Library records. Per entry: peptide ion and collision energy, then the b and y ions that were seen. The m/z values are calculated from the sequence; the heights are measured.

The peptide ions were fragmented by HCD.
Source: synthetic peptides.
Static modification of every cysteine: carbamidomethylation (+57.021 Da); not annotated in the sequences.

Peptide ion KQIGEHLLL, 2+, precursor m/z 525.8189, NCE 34
```
132.102	100 (y1)
245.186	240 (y2)
257.161	50 (b2)
347.188	999 (b6 2+)
370.245	40 (b3)
403.730	500 (b7 2+)
460.272	120 (b8 2+)
495.329	30 (y4)
556.309	70 (b5)
681.393	20 (y6)
693.368	290 (b6)
794.477	40 (y7)
806.452	100 (b7)
922.536	20 (y8)
```

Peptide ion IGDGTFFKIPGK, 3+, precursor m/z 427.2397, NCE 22
```
147.113	10 (y1)
171.113	50 (b2)
301.187	130 (y3)
414.271	20 (y4)
418.755	20 (y7 2+)
469.279	10 (y8 2+)
497.790	90 (y9 2+)
542.366	20 (y5)
555.303	180 (y10 2+)
583.814	999 (y11 2+)
689.434	30 (y6)
836.503	20 (y7)
866.441	40 (b8)
```

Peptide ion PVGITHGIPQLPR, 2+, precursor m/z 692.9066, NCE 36
```
175.119	207 (y1)
197.128	283 (b2)
254.150	848 (b3)
272.172	189 (y2)
367.234	113 (b4)
385.256	57 (y3)
459.269	245 (y8 2+)
509.793	132 (y9 2+)
594.846	151 (y11 2+)
605.341	38 (b6)
610.367	961 (y5)
644.380	94 (y12 2+)
662.362	113 (b7)
723.451	189 (y6)
775.446	170 (b8)
780.473	999 (y7)
917.532	886 (y8)
1000.557	38 (b10)
1018.579	792 (y9)
1131.663	38 (y10)
1188.685	320 (y11)
```

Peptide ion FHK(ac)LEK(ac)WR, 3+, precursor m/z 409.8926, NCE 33
```
175.119	330 (y1)
228.124	20 (b3 2+)
266.156	40 (y3 2+)
285.135	619 (b2)
361.198	719 (y2)
455.240	999 (b3)
531.304	430 (y3)
540.801	20 (y7 2+)
568.324	90 (b4)
660.346	200 (y4)
773.430	30 (y5)
```